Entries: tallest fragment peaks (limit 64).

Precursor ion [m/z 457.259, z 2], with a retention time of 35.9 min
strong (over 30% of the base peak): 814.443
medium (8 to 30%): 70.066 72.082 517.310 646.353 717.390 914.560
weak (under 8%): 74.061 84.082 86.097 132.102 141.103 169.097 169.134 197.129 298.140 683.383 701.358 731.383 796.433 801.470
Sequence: VPAEARTGL (confidence 90%); VPEAQTRL (confidence 10%)
Modified residues: none; Molecular formula: C39H68N12O13; Calculated mass: 912.5029 Da; Bond coverage: 5 of 8; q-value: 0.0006; Protein's organism: Homo sapiens; Measured neutral mass: 912.503 Da; Order not fixed by the main ion series: A5-G8
Ion assignments (best match):
70.066  immonium P
72.082  immonium V
74.061  immonium T
86.097  immonium L/I
132.102  y(1)
141.103  int. PA-CO
169.097  int. PA
169.134  a(2)
197.129  b(2)
298.140  int. PAE
517.310  y(5)
646.353  y(6)
717.390  y(7)
796.433  y(8)-H2O
814.443  y(8)

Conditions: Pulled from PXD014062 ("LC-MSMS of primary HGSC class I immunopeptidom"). Species of origin: Homo sapiens. Experimental condition: material: ovarian tumor tissue; clinical group: high-grade serous ovarian carcinoma; extract: MHC class I immunoprecipitated peptides (W6/32). The peptides were analyzed without enzymatic digestion. Measurements were performed with Q Exactive HF as the instrument.